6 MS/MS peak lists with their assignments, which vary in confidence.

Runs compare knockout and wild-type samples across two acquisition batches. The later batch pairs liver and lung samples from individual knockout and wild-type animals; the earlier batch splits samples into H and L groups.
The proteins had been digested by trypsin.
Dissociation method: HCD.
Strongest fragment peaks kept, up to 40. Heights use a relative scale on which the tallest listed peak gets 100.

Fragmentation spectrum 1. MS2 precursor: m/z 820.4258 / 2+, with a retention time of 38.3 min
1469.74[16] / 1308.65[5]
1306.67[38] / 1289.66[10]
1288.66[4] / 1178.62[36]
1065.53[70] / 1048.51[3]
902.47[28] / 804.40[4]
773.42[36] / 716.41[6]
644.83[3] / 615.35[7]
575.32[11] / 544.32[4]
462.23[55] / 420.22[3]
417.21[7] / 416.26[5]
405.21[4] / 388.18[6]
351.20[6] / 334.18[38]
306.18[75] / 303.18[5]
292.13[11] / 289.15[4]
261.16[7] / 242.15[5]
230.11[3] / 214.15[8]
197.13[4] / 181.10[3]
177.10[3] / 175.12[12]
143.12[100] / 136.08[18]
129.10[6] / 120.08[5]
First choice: [Carbamidomethyl]-IYQIYEGTAQIQR, probability 0.80
Fragment annotation:
y1: 175.12
y2: 303.18
y3: 416.26
y4: 544.32
y5: 615.35
y6: 716.41
y7: 773.42
y8: 902.47
y9: 1065.53
y10: 1178.62
y11: 1306.67
y12: 1469.74
b2: 334.18
b3: 462.23
b4: 575.32
y9-NH3: 1048.51
y11-H2O: 1288.66
y11-NH3: 1289.66
y11-H2O^2+: 644.83
a1: 143.12
a2: 306.18
internal QI-CO: 214.15
internal GTA: 230.11
internal QI: 242.15
internal YQ: 292.13
internal YQI: 405.21
imm Y: 136.08

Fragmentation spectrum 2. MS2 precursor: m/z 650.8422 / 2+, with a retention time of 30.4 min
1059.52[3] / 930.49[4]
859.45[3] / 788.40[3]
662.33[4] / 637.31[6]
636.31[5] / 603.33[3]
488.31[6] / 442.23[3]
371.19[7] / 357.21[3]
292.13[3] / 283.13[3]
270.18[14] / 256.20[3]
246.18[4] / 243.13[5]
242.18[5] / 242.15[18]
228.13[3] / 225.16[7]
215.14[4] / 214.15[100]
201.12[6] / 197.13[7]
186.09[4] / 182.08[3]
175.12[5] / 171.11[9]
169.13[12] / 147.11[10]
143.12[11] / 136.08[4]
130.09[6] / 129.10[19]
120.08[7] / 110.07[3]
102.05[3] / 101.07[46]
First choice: [Carbamidomethyl]-ALEAANADLEVK, probability 0.75
Fragment annotation:
y1: 147.11
y2: 246.18
y4: 488.31
y5: 603.33
y7: 788.40
y8: 859.45
y9: 930.49
b2: 242.15
b3: 371.19
b4: 442.23
y1-H2O: 129.10
y1-NH3: 130.09
y3-H2O: 357.21
a1: 101.07
a2: 214.15
internal AN: 186.09
internal LE-CO: 215.14
internal LE: 243.13
imm E: 102.05

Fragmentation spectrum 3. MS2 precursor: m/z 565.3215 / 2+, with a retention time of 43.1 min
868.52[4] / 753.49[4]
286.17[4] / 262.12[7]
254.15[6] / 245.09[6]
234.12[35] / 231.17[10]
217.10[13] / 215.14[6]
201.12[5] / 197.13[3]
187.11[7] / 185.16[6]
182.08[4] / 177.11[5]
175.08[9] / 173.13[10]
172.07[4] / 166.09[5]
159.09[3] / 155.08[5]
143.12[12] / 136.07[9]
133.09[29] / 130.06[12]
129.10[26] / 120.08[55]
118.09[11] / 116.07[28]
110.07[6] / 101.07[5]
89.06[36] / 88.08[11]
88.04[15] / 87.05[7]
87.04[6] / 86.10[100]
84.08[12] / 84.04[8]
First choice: NFDLRPGVIV, probability 0.35
Fragment annotation:
y1: 118.09
y2: 231.17
y7: 753.49
y8: 868.52
b2: 262.12
b2-NH3: 245.09
a1: 87.05
a2: 234.12
internal PG: 155.08
internal PGV: 254.15
imm L/I: 86.10
imm D: 88.04
imm F: 120.08

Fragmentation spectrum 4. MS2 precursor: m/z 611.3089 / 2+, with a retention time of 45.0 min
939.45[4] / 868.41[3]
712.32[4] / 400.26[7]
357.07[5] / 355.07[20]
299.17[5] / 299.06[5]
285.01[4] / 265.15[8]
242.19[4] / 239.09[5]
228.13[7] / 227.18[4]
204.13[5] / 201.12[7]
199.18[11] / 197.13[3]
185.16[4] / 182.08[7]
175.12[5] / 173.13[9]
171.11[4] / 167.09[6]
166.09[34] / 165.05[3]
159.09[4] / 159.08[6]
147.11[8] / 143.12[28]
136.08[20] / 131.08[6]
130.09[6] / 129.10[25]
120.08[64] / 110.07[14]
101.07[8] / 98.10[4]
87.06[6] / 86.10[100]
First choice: GTGGVDTAAVGAVF, probability 0.60
Fragment annotation:
y1: 166.09
y2: 265.15
b2: 159.08
b9-H2O: 712.32
b11-H2O: 868.41
b12-H2O: 939.45
a2: 131.08
internal AVG: 228.13
internal AAVG: 299.17
imm F: 120.08

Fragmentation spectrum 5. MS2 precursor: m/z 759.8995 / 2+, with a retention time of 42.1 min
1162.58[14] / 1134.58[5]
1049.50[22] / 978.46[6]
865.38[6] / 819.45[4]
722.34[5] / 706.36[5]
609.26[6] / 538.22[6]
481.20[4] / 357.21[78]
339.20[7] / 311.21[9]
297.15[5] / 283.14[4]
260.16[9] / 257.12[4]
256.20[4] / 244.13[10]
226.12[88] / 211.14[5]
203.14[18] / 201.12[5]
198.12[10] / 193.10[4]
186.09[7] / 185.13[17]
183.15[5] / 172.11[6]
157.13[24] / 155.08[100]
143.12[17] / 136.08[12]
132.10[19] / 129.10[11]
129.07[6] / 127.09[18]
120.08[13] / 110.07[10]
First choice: IKDIAWTE[Carbamidomethyl]DSKR, probability 0.15 / IKDIAWTED[Carbamidomethyl]SKR, probability 0.10 / IKDIAWTEDSK[Carbamidomethyl]R, probability 0.10
Fragment annotation (first sequence):
y7: 978.46
y8: 1049.50
y9: 1162.58
b3: 357.21
b3-H2O: 339.20

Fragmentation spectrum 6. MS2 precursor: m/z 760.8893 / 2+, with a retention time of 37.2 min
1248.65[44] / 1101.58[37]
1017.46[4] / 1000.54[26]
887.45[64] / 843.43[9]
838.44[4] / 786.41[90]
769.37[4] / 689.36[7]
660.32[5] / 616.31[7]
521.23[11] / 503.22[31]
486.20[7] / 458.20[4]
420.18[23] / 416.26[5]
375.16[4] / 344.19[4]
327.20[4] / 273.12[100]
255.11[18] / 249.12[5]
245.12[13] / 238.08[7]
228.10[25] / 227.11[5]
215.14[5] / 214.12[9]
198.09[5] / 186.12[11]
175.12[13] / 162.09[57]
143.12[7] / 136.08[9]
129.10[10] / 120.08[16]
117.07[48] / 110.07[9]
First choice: [Carbamidomethyl]-SQFTITPGSEQIR, probability 0.70
Fragment annotation:
y1: 175.12
y3: 416.26
y6: 689.36
y7: 786.41
y8: 887.45
y9: 1000.54
y10: 1101.58
y11: 1248.65
b2: 273.12
b3: 420.18
b4: 521.23
y7-NH3: 769.37
b2-H2O: 255.11
b4-H2O: 503.22
b5-H2O: 616.31
a1: 117.07
a2: 245.12
internal TI: 215.14
internal FT: 249.12
imm F: 120.08